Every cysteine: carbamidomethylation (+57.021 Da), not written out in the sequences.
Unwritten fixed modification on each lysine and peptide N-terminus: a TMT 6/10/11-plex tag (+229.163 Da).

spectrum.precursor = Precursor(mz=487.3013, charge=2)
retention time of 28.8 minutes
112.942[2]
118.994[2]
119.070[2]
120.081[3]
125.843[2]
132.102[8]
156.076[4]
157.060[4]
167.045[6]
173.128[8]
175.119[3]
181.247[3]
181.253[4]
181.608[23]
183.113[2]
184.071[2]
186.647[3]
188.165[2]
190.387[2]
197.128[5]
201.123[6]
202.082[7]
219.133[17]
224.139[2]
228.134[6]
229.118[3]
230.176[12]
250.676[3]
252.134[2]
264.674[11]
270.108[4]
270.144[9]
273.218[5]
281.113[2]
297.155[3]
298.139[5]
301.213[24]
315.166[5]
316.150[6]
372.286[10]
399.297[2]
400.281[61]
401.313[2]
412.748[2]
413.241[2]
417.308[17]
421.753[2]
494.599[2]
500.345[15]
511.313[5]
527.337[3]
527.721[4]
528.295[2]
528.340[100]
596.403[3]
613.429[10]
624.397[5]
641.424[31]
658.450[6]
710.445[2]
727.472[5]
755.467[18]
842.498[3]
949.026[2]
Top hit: AVQLNSL
Probability correct: 98%
Modified residues: only the fixed ones; Chemical formula: C40[13C]4H77N10[15N]O13; Theoretical neutral mass: 972.5807 Da; Mass error: +7.6 ppm; Intensity explained: 65%; Bond coverage: 6 of 6; Protein match: Adenylosuccinate synthetase (purA, P0A7D6); Residues: 319-325; Precursor neutral mass: 972.588 Da; Specificity: one end was not made by the enzyme; Stretches of unproven order: none
Matched peaks:
132.102 y1
219.133 y2
301.213 b1
400.281 b2
528.340 b3
641.424 b4
755.467 b5
842.498 b6
201.123 y2-H2O
315.166 y3-H2O
316.150 y3-NH3
511.313 b3-NH3
624.397 b4-NH3
273.218 a1
372.286 a2
500.345 a3
613.429 a4
727.472 a5
184.071 int NS-H2O
202.082 int NS
228.134 int VQ

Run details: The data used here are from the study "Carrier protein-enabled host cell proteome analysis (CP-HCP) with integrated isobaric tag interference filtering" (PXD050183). In terms of species, the sample is from Escherichia coli. DH5-alpha E. coli grown in LB, lysed, trypsin-digested, TMT-labelled and multiplexed with varying carrier proteome and BSA; analysed on Orbitrap Fusion by data-dependent MS2 or SPS-MS3 with real-time search. Digested with trypsin. Acquisition: HCD on Orbitrap Fusion.